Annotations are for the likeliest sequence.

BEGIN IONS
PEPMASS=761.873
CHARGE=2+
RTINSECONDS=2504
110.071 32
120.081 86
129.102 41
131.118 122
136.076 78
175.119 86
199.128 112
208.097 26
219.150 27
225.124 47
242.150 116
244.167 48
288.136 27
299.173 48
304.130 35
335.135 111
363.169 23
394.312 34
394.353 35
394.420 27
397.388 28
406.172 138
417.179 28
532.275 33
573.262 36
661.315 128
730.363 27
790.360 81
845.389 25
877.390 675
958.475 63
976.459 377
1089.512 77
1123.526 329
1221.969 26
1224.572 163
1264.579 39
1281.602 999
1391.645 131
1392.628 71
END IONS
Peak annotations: {"y1": 175.119, "y4": 532.275, "y5": 661.315, "y6": 790.360, "y7": 877.390, "y8": 976.459, "y9": 1123.526, "y10": 1224.572, "y11": 1281.602, "b2": 242.150, "b3": 299.173, "y11-NH3": 1264.579, "y12-H2O": 1391.645, "y12-NH3": 1392.628, "b2-NH3": 225.124, "F immonium": 120.081}
Peptide matches:
1. IQGTFVSEEEVER, probability 99%
PTMs: none; Molecular formula: C65H103N17O25; Theoretical neutral mass: 1521.7311 Da; Observed mass: 1521.731 Da

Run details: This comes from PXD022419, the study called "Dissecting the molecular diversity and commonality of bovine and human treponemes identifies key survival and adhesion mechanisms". Recorded for this sample: organism: Treponema phagedenis; material: cell pellet. Proteolysis was carried out with trypsin. MS/MS acquired on Q Exactive.